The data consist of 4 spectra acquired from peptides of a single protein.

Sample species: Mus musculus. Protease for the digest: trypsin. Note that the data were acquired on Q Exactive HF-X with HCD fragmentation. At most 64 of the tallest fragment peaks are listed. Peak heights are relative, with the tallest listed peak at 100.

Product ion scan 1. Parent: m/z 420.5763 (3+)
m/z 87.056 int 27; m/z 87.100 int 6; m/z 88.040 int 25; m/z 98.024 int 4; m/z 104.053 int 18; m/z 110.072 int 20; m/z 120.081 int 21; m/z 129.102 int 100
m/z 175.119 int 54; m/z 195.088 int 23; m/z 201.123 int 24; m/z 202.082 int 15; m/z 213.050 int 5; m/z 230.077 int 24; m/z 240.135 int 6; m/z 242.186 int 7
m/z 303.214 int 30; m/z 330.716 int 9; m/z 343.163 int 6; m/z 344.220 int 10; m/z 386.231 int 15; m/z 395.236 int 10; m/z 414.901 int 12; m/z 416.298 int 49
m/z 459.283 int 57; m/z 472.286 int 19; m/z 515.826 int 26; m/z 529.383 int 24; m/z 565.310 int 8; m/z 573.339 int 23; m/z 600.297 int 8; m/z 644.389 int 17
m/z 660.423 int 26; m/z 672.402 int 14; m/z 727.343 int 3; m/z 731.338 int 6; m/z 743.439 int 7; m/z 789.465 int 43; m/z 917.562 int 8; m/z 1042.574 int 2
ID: NDIKEMLLKR
Probability: 99%
Lower-ranked matches: -
Ion assignments:
87.06,a1
88.04,immonium D
104.05,immonium M
175.12,y1
202.08,a2
213.05,b2-NH3
230.08,b2
242.19,IK internal
303.21,y2
330.72,y5^2
343.16,b3
344.22,y8^3
386.23,y6-H2O^2
395.24,y6^2
414.90,prec-NH3^3
416.30,y3
459.28,y7^2
515.83,y8^2
529.38,y4
573.34,y9^2
600.30,b5
660.42,y5
731.34,b6
789.47,y6
917.56,y7

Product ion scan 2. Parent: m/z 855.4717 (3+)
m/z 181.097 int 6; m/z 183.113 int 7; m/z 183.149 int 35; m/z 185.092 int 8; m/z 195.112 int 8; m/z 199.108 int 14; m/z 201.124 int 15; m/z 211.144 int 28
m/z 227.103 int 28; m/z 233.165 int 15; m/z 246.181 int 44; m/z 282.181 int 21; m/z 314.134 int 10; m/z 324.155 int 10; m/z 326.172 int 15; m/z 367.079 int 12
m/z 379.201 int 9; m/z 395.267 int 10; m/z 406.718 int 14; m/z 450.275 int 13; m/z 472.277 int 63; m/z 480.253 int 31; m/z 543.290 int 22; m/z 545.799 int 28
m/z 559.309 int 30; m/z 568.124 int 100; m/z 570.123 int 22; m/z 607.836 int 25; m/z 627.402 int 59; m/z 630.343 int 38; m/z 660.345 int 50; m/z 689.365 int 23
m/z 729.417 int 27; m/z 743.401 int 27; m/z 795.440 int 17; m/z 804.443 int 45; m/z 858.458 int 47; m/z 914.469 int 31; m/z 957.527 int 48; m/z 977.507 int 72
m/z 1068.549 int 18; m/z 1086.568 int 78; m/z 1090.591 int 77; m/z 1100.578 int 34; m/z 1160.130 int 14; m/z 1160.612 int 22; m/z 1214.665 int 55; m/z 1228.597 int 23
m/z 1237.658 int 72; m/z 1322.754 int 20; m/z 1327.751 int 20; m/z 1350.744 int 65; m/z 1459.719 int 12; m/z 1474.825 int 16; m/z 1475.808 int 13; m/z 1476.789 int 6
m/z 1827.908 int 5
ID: RIASDSLSFLFIKEVEVASPEVK
Probability: 99%
Lower-ranked matches: -
Ion assignments:
183.11,SL-H2O internal
185.09,SP internal
199.11,PE-CO internal
201.12,SL internal
227.10,PE internal
246.18,y2
314.13,SPE internal
326.17,PEV internal
406.72,b8-H2O^2
472.28,y4
480.25,b9-H2O^2
543.29,b5
545.80,b10^2
559.31,y5
607.84,y11^2
630.34,y6
729.42,y7
743.40,b7
795.44,b14-H2O^2
804.44,b14^2
858.46,y8
957.53,y9
977.51,b9
1068.55,y10-H2O
1086.57,y10
1090.59,b10
1214.67,y11
1237.66,b11
1322.75,a12
1327.75,y12
1350.74,b12
1474.83,y13

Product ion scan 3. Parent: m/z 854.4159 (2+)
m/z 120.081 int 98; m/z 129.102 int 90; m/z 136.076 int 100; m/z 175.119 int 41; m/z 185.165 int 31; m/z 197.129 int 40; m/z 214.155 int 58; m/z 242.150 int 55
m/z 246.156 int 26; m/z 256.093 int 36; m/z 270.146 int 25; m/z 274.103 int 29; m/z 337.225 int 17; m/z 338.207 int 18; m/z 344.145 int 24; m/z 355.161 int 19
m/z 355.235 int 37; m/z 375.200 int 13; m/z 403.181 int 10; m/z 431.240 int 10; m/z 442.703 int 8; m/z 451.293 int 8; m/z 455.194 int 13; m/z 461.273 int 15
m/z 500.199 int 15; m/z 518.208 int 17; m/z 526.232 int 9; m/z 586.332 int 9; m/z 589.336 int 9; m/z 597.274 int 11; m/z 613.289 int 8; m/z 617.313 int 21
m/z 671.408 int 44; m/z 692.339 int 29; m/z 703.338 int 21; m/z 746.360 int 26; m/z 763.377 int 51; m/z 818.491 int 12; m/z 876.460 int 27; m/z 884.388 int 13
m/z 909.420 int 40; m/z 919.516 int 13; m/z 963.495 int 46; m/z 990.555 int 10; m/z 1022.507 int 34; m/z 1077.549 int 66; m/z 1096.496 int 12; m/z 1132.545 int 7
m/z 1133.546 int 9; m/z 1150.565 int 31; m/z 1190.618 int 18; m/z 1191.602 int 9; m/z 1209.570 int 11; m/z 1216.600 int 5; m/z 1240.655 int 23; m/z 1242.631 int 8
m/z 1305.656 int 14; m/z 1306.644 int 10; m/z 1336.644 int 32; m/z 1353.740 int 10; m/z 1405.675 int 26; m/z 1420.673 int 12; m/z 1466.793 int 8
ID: SSLDDLNSLACTIEAR
Probability: 99%
Lower-ranked matches: -
Ion assignments:
175.12,y1
246.16,y2
270.15,b3-H2O
344.15,LDD internal
375.20,y3
403.18,b4
500.20,b5-H2O
518.21,b5
589.34,y5
613.29,b6-H2O
692.34,y6
746.36,y7-NH3
763.38,y7
876.46,y8
963.50,y9
1077.55,y10
1190.62,y11
1305.66,y12
1420.67,y13
Probable second peptide in the scan: QILLYSATFPLSVQK/2 at m/z 854.49, with b2 242.15, b3 355.24, y4 461.27, y6 671.41, y9 990.56, y11 1240.66, y12 1353.74

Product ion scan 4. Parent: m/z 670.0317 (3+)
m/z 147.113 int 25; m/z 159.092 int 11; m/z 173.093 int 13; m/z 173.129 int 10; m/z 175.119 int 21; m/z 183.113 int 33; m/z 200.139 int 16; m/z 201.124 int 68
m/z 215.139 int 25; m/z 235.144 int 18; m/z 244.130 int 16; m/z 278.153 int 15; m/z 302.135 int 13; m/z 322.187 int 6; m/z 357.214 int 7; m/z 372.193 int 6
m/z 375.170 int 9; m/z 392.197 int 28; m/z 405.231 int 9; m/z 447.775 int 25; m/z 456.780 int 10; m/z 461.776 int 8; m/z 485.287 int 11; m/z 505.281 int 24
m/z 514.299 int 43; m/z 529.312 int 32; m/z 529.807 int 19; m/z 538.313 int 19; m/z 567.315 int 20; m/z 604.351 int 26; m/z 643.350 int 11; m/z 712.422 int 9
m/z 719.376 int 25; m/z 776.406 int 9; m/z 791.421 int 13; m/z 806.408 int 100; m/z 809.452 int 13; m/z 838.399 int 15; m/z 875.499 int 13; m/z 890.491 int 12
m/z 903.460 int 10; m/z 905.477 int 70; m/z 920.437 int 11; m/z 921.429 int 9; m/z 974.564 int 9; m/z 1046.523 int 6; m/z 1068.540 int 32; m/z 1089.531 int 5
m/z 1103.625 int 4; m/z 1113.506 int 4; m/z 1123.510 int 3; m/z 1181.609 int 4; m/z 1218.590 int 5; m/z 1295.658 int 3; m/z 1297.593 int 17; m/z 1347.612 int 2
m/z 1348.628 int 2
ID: EVDKIKNIYVSDVLNMK
Probability: 99%
Lower-ranked matches: -
Ion assignments:
147.11,y1
201.12,a2
244.13,DK internal
278.15,y2
302.14,VSD internal
357.21,b6^2
375.17,y3-NH3
392.20,y3
405.23,b7-H2O^2
461.78,b8-H2O^2
505.28,y4
567.32,b5-H2O
604.35,y5
719.38,y6
806.41,y7
809.45,b7-H2O
890.49,y15^2
905.48,y8
1068.54,y9
1295.66,y11

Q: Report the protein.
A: LINE-1 type transposase domain-containing protein 1 (L1td1, Q587J6).

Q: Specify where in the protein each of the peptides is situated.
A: NDIKEMLLKR (66-75), RIASDSLSFLFIKEVEVASPEVK (305-327), EVDKIKNIYVSDVLNMK (549-565), SSLDDLNSLACTIEAR (566-581).

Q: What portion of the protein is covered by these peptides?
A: In residues: 66 of 782, or 8%.